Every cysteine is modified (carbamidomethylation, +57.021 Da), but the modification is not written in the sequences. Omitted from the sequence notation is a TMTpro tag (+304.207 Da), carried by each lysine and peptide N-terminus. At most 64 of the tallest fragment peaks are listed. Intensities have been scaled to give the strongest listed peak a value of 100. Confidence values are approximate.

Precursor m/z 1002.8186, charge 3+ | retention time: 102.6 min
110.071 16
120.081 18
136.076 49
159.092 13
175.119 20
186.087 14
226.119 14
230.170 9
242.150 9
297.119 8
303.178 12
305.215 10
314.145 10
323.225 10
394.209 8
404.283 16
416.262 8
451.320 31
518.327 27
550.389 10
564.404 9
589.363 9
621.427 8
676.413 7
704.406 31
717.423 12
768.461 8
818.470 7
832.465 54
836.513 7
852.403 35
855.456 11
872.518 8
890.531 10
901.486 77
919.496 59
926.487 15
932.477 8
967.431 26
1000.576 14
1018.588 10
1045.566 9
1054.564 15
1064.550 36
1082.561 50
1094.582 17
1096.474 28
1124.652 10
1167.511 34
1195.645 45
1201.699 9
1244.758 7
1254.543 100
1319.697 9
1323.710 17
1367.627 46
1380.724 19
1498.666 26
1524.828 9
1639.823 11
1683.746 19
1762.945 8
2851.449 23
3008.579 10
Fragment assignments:
120.081 → immonium F
136.076 → immonium Y
159.092 → immonium W
175.119 → y(1)
186.087 → int. QG
242.150 → int. LQ
303.178 → y(2)
305.215 → whole tag
314.145 → int. QGQ
404.283 → b(1)
416.262 → y(3)
518.327 → b(2)
676.413 → a(3)
704.406 → b(3)
832.465 → b(4)
852.403 → y(6)
901.486 → b(5)-H2O
919.496 → b(5)
967.431 → y(7)
1054.564 → a(6)
1064.550 → b(6)-H2O
1082.561 → b(6)
1096.474 → y(8)
1167.511 → y(9)
1195.645 → b(7)
1254.543 → y(10)
1323.710 → b(8)
1367.627 → y(11)
1380.724 → b(9)
1498.666 → y(12)
1639.823 → b(11)
1683.746 → y(14)
Best candidate: VNWQSYLQGQMISAEDCEFIQR 0.99
Formula: C125[13C]7H201N33[15N]2O41S2
Mass error: +0.1 ppm
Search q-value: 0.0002
Neutral mass: 3005.434 Da

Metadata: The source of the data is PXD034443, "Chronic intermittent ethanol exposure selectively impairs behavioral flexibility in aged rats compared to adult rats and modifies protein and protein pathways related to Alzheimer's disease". The sample under study is from Rattus norvegicus. Recorded for this sample: material: hippocampus; time: young adult (8 weeks old at start); tmt mix: ethanol gavage and water gavage rats; fraction: 7. The proteins were cleaved with trypsin. The instrument used was Q Exactive HF.